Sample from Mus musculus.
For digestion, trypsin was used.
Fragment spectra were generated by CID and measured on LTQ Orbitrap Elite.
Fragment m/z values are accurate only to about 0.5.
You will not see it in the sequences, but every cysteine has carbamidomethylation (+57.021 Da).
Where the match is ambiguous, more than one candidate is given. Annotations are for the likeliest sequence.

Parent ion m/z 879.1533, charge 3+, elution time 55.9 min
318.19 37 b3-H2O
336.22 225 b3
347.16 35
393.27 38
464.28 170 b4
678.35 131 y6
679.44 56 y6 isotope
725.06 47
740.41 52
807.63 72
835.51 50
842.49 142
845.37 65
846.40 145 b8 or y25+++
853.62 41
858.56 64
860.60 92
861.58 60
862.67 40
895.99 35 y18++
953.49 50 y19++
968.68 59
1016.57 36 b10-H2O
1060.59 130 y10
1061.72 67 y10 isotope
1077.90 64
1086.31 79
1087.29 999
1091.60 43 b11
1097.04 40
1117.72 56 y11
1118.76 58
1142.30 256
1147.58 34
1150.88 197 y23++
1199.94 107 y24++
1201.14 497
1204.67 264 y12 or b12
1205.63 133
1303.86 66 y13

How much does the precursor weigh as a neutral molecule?
Multiplying (m/z − 1.00728) by 3 gives a neutral mass of 2634.438 Da.

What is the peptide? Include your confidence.
1. VHVQPAVDTSGIKVSGPGVEPHGVLR, 99%

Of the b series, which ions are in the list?
b3, b4 and b11.